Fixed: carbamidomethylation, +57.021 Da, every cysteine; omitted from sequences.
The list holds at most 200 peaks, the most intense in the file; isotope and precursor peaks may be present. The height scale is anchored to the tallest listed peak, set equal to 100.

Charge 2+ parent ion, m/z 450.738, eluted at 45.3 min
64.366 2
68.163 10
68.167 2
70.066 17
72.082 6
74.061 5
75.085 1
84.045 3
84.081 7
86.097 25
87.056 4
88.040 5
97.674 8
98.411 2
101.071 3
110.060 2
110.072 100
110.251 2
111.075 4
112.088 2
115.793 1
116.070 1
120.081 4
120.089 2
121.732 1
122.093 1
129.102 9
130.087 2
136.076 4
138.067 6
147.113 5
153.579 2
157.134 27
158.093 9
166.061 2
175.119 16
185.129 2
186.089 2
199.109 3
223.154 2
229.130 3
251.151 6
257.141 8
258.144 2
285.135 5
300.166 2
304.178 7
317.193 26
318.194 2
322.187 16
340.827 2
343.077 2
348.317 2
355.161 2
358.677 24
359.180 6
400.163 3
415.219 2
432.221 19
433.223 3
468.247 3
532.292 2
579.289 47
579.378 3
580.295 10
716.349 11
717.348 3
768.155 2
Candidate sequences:
- ALHFDAAR (prob. 99%)
Calculated monoisotopic mass: 899.4613 Da | Intensity explained: 76% | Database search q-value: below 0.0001 | Species: Leishmania tarentolae | Order not fixed by the main ion series: none
Peak annotations:
Imm-L/I: 86.097
Imm-D: 88.040
Imm-H: 110.072
Imm-H+i: 111.075
Imm-R-NH3: 112.088
Imm-F: 120.081
a2: 157.134
y1-NH3: 158.093
y1: 175.119
b2: 185.129
internal LH-CO: 223.154
y2-NH3: 229.130
internal LH: 251.151
internal HF-CO: 257.141
internal HF-CO+i: 258.144
internal HF: 285.135
y3-NH3: 300.166
b3-H2O: 304.178
y3: 317.193
y3+i: 318.194
b3: 322.187
y6^2: 358.677
y6^2+i: 359.180
internal HFD: 400.163
y7^2: 415.219
y4: 432.221
y4+i: 433.223
y5: 579.289
y5+i: 580.295
y6: 716.349
y6+i: 717.348

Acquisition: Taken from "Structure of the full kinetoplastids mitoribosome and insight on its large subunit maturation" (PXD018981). The study's record names Leishmania tarentolae and Trypanosoma cruzi cruzi. Protein digestion was performed with trypsin. Fragmentation: HCD; instrument: Q Exactive.